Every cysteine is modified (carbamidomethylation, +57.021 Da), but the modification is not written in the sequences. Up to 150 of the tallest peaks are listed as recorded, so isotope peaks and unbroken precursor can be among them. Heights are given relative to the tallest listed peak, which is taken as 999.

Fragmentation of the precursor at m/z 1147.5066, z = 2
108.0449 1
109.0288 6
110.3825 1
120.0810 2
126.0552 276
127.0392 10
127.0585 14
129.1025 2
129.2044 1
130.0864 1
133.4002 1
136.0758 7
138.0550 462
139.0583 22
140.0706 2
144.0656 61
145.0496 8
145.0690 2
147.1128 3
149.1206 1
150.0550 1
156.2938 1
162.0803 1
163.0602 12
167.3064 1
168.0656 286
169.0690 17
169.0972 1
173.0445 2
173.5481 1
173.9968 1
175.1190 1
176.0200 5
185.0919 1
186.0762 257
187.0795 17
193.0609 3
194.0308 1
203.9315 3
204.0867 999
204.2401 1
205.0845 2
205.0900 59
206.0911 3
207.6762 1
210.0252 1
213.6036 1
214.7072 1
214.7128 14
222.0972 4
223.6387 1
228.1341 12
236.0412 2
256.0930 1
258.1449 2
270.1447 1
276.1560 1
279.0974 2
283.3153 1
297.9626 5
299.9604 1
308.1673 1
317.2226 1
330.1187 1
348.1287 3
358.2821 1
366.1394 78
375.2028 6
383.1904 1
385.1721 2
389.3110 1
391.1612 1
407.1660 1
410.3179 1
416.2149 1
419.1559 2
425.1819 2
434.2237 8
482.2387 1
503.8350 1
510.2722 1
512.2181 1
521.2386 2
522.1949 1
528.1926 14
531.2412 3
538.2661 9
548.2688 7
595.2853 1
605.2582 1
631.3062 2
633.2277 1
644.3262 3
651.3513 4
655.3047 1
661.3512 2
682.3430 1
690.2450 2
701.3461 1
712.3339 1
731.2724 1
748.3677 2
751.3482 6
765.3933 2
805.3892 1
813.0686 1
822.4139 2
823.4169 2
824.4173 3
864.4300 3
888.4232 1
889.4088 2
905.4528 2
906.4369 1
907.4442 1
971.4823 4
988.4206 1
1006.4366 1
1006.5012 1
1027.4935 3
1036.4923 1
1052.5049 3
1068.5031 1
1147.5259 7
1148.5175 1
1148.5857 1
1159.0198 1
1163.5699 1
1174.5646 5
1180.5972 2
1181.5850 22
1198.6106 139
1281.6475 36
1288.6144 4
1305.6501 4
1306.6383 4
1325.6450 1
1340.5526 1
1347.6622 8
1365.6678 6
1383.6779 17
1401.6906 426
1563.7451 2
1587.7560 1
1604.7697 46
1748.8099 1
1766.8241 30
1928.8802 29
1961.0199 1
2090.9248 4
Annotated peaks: -
First choice: no confident match
Precursor neutral mass: 2292.999 Da

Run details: The biological material was derived from Nicotiana benthamiana. Experimental condition: material: leaf; extract: streptavidin-enriched biotinylated proteins; treatment: biotin labelling; method: Q Exactive HF, top7; pooled peak list. The proteins underwent trypsin digestion. Peaks come from MaxQuant's processed lists, in which most multiply charged fragments are given as 1+.